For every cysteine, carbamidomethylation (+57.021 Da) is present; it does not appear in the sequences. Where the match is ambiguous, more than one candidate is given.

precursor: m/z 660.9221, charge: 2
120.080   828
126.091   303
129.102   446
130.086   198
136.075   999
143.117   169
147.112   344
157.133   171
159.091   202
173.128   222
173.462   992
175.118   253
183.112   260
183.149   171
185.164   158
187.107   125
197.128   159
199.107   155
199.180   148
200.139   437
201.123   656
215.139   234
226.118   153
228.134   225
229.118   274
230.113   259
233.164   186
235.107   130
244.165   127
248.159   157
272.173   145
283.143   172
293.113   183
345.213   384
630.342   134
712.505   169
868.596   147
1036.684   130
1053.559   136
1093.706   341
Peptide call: NIGPAGVVIVIIR
Match confidence: very likely
Modified residues: none | Formula: C61H109N17O15 | Calculated monoisotopic mass: 1319.8289 Da | Measured neutral mass: 1319.830 Da
Fragment ions: 175.118 is y1, 200.139 is a2, 228.134 is b2, 712.505 is y6, 868.596 is y8, 1036.684 is y10, 1093.706 is y11

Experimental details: Enzyme used for proteolysis: trypsin. Acquired on Orbitrap Fusion with HCD.